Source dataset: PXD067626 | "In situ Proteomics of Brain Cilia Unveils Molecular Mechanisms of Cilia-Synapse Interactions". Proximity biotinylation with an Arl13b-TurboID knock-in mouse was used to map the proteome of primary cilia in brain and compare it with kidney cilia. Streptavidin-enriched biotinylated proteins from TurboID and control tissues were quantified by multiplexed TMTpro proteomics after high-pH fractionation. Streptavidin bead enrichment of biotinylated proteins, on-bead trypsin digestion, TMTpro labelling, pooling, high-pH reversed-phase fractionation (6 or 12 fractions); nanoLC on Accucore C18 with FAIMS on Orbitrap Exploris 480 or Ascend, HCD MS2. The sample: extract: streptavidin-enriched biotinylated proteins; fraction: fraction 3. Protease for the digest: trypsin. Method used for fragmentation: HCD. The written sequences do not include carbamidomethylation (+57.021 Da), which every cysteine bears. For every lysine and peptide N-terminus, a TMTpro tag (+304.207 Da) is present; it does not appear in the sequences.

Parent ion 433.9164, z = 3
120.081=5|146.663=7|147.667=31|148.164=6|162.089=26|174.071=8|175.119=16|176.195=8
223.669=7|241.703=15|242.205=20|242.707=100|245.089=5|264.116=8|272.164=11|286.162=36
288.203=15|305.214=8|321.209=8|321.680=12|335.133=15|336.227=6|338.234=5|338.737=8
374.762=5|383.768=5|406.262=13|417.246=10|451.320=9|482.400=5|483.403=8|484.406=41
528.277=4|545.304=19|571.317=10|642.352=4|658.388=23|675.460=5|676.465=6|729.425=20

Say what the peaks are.
b2++ (286.162) | y5 (658.388) | y6 (729.425) | y4 (545.304) | y1 (175.119) | y2 (288.203) | a1 (406.262) | b3++ (321.680) | y3 (417.246) | b2 (571.317) | tag ion (305.214) | y4-NH3 (528.277) | b3 (642.352)

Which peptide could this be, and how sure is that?
EHALQELR - 0.99

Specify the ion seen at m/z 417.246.
Ion: y3. m/z: 417.246. Corresponds to the last 3 residues (ELR), charge 1+.